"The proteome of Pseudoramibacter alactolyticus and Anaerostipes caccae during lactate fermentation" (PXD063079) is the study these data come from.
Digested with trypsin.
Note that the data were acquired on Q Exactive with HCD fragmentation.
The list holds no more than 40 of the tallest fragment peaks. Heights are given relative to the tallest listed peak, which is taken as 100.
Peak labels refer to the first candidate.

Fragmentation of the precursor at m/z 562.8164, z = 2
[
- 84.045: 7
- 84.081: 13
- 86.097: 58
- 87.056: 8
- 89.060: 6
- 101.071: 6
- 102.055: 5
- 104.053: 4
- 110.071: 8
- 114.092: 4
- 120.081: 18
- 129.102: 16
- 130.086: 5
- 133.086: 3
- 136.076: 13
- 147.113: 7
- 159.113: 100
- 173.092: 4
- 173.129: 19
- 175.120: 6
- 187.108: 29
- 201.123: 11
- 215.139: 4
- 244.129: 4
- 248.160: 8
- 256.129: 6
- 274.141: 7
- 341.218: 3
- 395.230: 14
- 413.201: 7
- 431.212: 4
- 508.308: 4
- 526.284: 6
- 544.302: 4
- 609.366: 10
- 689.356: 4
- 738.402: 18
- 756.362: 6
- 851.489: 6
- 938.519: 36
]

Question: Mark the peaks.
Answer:
147.113  y1
248.160  y2
395.230  y3
508.308  y4
609.366  y5
738.402  y6
851.489  y7
938.519  y8
187.108  b2
274.141  b3
129.102  y1-H2O
130.086  y1-NH3
256.129  b3-H2O
159.113  a2
173.129  internal SL-CO
201.123  internal SL
215.139  internal TI
431.212  internal SLET
84.045  imm E-H2O
84.081  imm K-NH3
86.097  imm L/I
102.055  imm E
120.081  imm F

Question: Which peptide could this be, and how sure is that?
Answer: SVSLETIFTK
How sure: 99%

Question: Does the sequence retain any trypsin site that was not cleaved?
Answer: There are none.

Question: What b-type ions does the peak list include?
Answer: b2 and b3.

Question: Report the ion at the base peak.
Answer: The signal at m/z 159.113 corresponds to a2, namely the first 2 residues (SV), charge 1+, minus CO.

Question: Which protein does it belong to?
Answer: TIGR00266 family protein (ANACAC_00868, B0MBE1, Anaerostipes caccae), residues 108 to 117.